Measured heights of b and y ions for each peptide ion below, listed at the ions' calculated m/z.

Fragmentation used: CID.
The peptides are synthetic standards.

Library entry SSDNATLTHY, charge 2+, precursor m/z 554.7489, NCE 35
634.320 , 100 y5; 533.272 , 50 y4; 420.188 , 40 y3; 475.178 , 37 b5; 934.427 , 30 y8
705.357 , 25 y6; 819.400 , 19 y7; 464.212 , 13 b9++; 319.140 , 12 y2; 927.417 , 10 b9
404.141 , 10 b4; 689.310 , 8 b7; 467.717 , 8 y8++; 576.226 , 8 b6; 290.098 , 6 b3
175.071 , 5 b2; 182.081 , 4 y1; 511.233 , 4 y9++; 790.358 , 3 b8; 353.182 , 1 y6++
1021.458 , 1 y9; 410.203 , 1 y7++

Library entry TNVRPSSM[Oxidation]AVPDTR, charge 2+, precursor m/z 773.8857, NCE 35
742.384 , 100 b7; 1271.605 , 29 b12; 276.167 , 19 y2; 1059.525 , 3 b10; 471.267 , 2 b4
488.246 , 2 y4; 1076.504 , 2 y10; 666.340 , 1 y12++; 658.352 , 1 y6; 587.315 , 1 y5
490.229 , 1 y9++; 889.420 , 1 b8; 1372.653 , 1 b13; 686.830 , 1 b13++; 960.457 , 1 b9
892.419 , 1 y8; 636.306 , 1 b12++; 1156.578 , 1 b11; 480.732 , 1 b9++; 530.266 , 1 b10++
315.166 , 1 b3; 805.387 , 1 y7; 979.451 , 1 y9; 723.362 , 1 y13++; 578.793 , 1 b11++
655.352 , 1 b6; 403.197 , 1 y7++; 445.213 , 1 b8++; 391.194 , 1 y3; 371.696 , 1 b7++
1331.674 , 1 y12; 216.098 , 1 b2; 538.756 , 1 y10++

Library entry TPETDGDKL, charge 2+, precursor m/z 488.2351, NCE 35
437.711 , 100 y8++; 777.362 , 26 y7; 648.320 , 24 y6; 432.245 , 23 y4; 716.273 , 22 b7
429.198 , 19 b4; 544.225 , 13 b5; 547.272 , 12 y5; 199.108 , 12 b2; 844.368 , 12 b8
328.150 , 10 b3; 260.197 , 8 y2; 422.688 , 7 b8++; 874.415 , 6 y8; 375.224 , 2 y3
389.185 , 2 y7++; 601.246 , 2 b6; 274.140 , 1 y5++; 324.664 , 1 y6++

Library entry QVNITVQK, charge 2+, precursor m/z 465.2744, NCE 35
475.287 , 100 y4; 702.414 , 21 y6; 228.134 , 8 b2; 275.171 , 6 y2; 374.240 , 6 y3
588.372 , 5 y5; 351.711 , 5 y6++; 783.436 , 4 b7; 147.113 , 3 y1; 342.177 , 1 b3
801.483 , 1 y7; 655.377 , 1 b6; 556.309 , 1 b5; 401.245 , 1 y7++; 294.689 , 1 y5++
238.147 , 1 y4++

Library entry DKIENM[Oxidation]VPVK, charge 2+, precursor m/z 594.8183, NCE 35
832.423 , 100 y7; 945.507 , 84 y8; 537.305 , 83 y9++; 343.234 , 49 y3; 703.381 , 41 y6
357.213 , 29 b3; 846.403 , 26 b7; 1042.524 , 21 b9; 244.129 , 20 b2; 472.231 , 19 b8++
486.256 , 16 b4; 442.302 , 13 y4; 473.257 , 9 y8++; 521.766 , 7 b9++; 747.334 , 6 b6
943.455 , 5 b8; 246.181 , 4 y2; 423.705 , 3 b7++; 374.171 , 3 b6++; 600.299 , 2 b5
589.338 , 2 y5; 416.715 , 1 y7++; 295.173 , 1 y5++; 300.653 , 1 b5++; 352.194 , 1 y6++
1073.602 , 1 y9

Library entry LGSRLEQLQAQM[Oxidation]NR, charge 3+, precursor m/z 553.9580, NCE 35
635.293 , 100 y5; 564.256 , 43 y4; 763.352 , 42 y6; 436.197 , 35 y3; 449.261 , 30 b8++
784.431 , 28 b7; 392.719 , 22 b7++; 897.515 , 18 b8; 612.838 , 18 b11++; 686.356 , 16 b12++
656.373 , 12 b6; 318.150 , 12 y5++; 438.721 , 11 y7++; 773.891 , 11 y13++; 289.162 , 11 y2
527.330 , 8 b5; 502.751 , 7 y8++; 1025.574 , 7 b9; 743.378 , 7 b13++; 745.381 , 6 y12++
876.436 , 6 y7; 282.632 , 4 y4++; 414.246 , 3 b4; 1096.611 , 3 b10; 328.690 , 2 b6++
175.119 , 1 y1; 567.272 , 1 y9++; 701.865 , 1 y11++; 623.814 , 1 y10++; 258.145 , 1 b3
171.113 , 1 b2; 1004.494 , 1 y8; 218.602 , 1 y3++; 1224.670 , 1 b11; 382.179 , 1 y6++
207.627 , 1 b4++; 264.169 , 1 b5++; 1402.722 , 1 y11

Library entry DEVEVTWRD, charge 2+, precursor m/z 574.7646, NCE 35
508.246 , 100 b8++; 805.384 , 36 y6; 676.341 , 25 y5; 476.225 , 21 y3; 245.077 , 20 b2
473.188 , 18 b4; 904.452 , 17 y7; 344.145 , 15 b3; 673.304 , 13 b6; 290.146 , 8 y2
452.730 , 6 y7++; 1015.484 , 4 b8; 859.383 , 3 b7; 517.251 , 1 y8++; 577.273 , 1 y4
289.140 , 1 y4++; 403.196 , 1 y6++; 338.674 , 1 y5++; 1033.495 , 1 y8

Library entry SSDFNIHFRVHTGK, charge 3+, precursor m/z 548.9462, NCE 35
735.884 , 100 y12++; 678.370 , 40 y11++; 491.272 , 26 y8++; 779.400 , 15 y13++; 604.836 , 12 y10++
749.863 , 7 b13++; 422.743 , 5 y7++; 670.828 , 5 b11++; 290.098 , 5 b3; 175.071 , 4 b2
541.309 , 2 y5; 305.182 , 2 y3; 801.353 , 2 b7; 721.352 , 2 b12++; 349.209 , 1 y6++
664.294 , 1 b6; 437.167 , 1 b4; 442.241 , 1 y4; 844.479 , 1 y7; 602.299 , 1 b10++
204.134 , 1 y2; 697.410 , 1 y6; 948.421 , 1 b8; 401.180 , 1 b7++; 981.538 , 1 y8
552.765 , 1 b9++; 1203.591 , 1 b10; 547.815 , 1 y9++; 271.158 , 1 y5++; 551.210 , 1 b5
1094.622 , 1 y9; 1104.522 , 1 b9; 221.624 , 1 y4++

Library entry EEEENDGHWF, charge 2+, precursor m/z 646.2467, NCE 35
775.316 , 100 y6; 546.246 , 87 y4; 661.273 , 70 y5; 904.358 , 43 y7; 517.178 , 34 b4
517.204 , 34 y8++; 563.707 , 31 b9++; 259.092 , 29 b2; 1033.401 , 26 y8; 352.166 , 23 y2
489.224 , 17 y3; 940.328 , 6 b8; 746.247 , 6 b6; 1126.407 , 5 b9; 388.135 , 5 b3
388.162 , 5 y6++; 631.221 , 5 b5; 452.683 , 4 y7++; 1162.444 , 1 y9; 803.269 , 1 b7
331.140 , 1 y5++

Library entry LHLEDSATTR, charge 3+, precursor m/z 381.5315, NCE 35
377.214 , 100 y3; 348.172 , 58 b6++; 364.234 , 34 b3; 434.214 , 27 b8++; 448.251 , 26 y4
276.167 , 24 y2; 695.336 , 22 b6; 224.629 , 21 y4++; 189.111 , 19 y3++; 608.304 , 18 b5
493.277 , 14 b4; 175.119 , 14 y1; 304.656 , 8 b5++; 766.373 , 8 b7; 268.145 , 8 y5++
251.150 , 8 b2; 484.738 , 7 b9++; 325.659 , 6 y6++; 515.252 , 5 y9++; 446.722 , 5 y8++
535.283 , 3 y5; 247.142 , 1 b4++; 650.310 , 1 y6; 390.180 , 1 y7++